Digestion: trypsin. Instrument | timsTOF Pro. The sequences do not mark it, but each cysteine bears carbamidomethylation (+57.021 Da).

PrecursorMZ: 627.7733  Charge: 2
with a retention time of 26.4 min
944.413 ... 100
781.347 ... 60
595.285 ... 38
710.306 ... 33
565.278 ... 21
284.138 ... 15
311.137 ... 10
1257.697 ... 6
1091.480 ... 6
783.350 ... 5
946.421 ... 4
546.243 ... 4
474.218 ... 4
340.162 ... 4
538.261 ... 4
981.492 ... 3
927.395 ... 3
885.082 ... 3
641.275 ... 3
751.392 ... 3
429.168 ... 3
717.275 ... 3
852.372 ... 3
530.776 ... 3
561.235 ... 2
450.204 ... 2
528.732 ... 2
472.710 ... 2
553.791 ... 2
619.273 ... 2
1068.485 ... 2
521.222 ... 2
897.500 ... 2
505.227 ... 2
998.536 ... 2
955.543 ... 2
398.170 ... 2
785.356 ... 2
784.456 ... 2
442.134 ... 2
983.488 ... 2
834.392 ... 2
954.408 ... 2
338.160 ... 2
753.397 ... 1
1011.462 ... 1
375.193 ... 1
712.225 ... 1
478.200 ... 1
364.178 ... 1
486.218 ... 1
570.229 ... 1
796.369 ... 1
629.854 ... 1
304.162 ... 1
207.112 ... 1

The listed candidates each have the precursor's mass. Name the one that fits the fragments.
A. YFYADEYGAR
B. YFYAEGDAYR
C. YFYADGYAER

Answer: C
The matched b and y ions number 8 for A, 7 for B and 12 for C.

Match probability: 99%
Fragment annotation: {"y2": 304.16, "b2": 311.14, "y3": 375.19, "y8++": 472.71, "y4": 538.26, "y9++": 546.24, "y5": 595.29, "y6": 710.31, "b6": 717.28, "y7": 781.35, "y8-NH3": 927.40, "y8": 944.41, "y9": 1091.48}